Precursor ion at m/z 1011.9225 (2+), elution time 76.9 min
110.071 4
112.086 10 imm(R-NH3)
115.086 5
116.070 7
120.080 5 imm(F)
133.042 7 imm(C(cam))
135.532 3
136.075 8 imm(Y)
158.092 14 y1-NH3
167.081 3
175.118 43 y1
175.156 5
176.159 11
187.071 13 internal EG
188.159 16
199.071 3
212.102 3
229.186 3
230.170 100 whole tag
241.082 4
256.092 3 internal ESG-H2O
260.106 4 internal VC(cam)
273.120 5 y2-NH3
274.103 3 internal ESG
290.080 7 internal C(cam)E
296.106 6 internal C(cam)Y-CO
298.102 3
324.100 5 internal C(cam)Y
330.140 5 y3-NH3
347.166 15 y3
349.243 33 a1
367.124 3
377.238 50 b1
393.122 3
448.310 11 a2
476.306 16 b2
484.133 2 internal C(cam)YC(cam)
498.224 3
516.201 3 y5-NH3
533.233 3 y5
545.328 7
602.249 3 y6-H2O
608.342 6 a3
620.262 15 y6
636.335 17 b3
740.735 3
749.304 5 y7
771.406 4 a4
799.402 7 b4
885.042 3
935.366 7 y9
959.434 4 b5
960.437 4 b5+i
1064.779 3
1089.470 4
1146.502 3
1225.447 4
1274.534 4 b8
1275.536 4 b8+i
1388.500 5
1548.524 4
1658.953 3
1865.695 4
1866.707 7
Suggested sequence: (tmt)-FVC(cam)YC(cam)EGEESGEGDR
Confidence: 99%
Formula: C80[13C]4H124N21[15N]O32S2; Share of listed intensity explained: 78%; Cleavages seen: 11 of 14; Protein: Protein PAXX (PAXX, Q9BUH6); Position in protein: 20-34; Observed mass: 2021.830 Da; Residues the ladder does not order: G7-E8, G11-E12, G13-D14

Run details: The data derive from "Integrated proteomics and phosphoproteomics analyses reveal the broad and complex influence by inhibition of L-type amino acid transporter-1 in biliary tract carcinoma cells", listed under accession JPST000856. Sample from Homo sapiens. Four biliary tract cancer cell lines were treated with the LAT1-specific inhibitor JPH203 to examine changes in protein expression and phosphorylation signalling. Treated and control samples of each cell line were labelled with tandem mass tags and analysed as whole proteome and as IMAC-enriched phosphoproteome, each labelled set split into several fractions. Conditions of this sample: strain: KKU-100; material: biliary tract cancer cells; extract: whole proteome. The peptides come from proteins digested with trypsin. Instrument | Q Exactive.